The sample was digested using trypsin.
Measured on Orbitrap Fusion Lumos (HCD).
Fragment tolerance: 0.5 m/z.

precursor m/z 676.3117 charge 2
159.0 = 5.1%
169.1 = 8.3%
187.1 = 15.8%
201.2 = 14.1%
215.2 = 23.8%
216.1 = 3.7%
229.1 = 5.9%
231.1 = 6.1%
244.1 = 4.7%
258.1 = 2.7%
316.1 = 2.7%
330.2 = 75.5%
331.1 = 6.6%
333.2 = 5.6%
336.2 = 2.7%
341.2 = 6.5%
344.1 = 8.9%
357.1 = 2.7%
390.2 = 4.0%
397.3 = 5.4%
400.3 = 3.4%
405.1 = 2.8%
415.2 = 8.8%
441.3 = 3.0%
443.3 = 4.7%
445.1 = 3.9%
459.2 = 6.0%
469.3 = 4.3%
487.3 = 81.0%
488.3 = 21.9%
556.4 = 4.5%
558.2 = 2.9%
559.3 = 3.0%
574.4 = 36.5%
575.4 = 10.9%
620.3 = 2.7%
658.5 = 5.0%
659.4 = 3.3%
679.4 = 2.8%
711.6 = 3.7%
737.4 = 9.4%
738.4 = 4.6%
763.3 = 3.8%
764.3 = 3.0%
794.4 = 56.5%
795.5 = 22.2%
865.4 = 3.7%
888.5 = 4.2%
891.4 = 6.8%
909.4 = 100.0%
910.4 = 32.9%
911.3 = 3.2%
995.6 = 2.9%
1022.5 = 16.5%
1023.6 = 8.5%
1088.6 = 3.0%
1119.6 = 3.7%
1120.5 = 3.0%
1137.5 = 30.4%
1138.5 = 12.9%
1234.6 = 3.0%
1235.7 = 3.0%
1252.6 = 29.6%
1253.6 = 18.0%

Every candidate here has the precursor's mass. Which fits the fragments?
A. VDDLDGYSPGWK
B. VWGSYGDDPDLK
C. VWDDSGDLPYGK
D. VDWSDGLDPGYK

The answer is A, VDDLDGYSPGWK. b and y ions matched in the spectrum: 16 for A, 1 for B, 2 for C and 5 for D.

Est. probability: 99%
Annotation: 159.0 [Imm-W], 187.1 [a2+], 215.2 [b2+], 330.2 [b3+], 333.2 [y2+], 390.2 [y3+], 415.2 [a4+], 443.3 [b4+], 469.3 [y4-H2O+], 487.3 [y4+], 488.3 [y4+ isotope], 556.4 [y5-H2O+], 558.2 [b5+], 574.4 [y5+], 575.4 [y5+ isotope], 737.4 [y6+], 738.4 [y6+ isotope], 794.4 [y7+], 795.5 [y7+ isotope], 865.4 [b8+], 891.4 [y8-H2O+], 909.4 [y8+], 910.4 [y8+ isotope], 1022.5 [y9+], 1023.6 [y9+ isotope], 1119.6 [y10-H2O+], 1137.5 [y10+], 1138.5 [y10+ isotope], 1234.6 [y11-H2O+], 1252.6 [y11+], 1253.6 [y11+ isotope]